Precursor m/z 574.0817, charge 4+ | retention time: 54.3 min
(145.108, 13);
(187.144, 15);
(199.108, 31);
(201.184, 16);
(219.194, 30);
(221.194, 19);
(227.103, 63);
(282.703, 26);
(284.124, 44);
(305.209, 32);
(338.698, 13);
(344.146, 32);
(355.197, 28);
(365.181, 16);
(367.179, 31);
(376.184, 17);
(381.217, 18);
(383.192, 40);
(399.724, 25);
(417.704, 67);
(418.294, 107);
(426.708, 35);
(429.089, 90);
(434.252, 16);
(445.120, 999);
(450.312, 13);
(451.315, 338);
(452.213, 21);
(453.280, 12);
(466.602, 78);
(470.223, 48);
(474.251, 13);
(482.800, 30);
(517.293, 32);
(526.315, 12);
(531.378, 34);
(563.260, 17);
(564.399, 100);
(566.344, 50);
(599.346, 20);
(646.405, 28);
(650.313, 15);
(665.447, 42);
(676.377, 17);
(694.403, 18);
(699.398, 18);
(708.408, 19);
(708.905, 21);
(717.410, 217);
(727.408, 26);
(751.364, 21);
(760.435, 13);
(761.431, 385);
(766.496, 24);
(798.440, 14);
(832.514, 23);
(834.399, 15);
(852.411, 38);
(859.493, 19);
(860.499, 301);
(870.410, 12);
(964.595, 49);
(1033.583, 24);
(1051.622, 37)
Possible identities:
- [+304.2054]-ILDDVPEGVSPTTTLK[+304.2054] 99%
Modified residues: an iTRAQ 8-plex tag on the N-terminus and an iTRAQ 8-plex tag on K16; Formula: C88[13C]14H173N23[15N]2O33; Monoisotopic mass: 2292.3038 Da; Error: -2.7 ppm; Share of listed intensity explained: 52%; Protein: Protein RRP5 homolog (Pdcd11, D3ZNI3); Protein positions: 1074-1089
Interpreted peaks: b4+ at 761.431, y1+ at 451.315, b5+ at 860.499, y11++ at 717.410, b1+ at 418.294, y2+ at 564.399, int(PE) at 227.103, y6+ at 964.595, int(PEGVS) at 470.223, int(PEG) at 284.124, y3+ at 665.447, int(VPEG) at 383.192, y7+ at 1051.622, b2+ at 531.378, int(LDD) at 344.146, whole tag at 305.209, int(PT) at 199.108, y6++ at 482.800, b3+ at 646.405, y2++ at 282.703, y4+ at 766.496, a5+ at 832.514, y11-H2O++ M+1 at 708.905, y11-H2O++ at 708.408, y7++ at 526.315

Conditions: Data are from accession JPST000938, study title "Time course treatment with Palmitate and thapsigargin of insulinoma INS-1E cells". The sample was obtained from Rattus rattus. The sample: material: INS-1E insulinoma cells; strain: INS-1E. The digestion used trypsin. Instrument: LTQ Orbitrap Velos (fragmentation by HCD).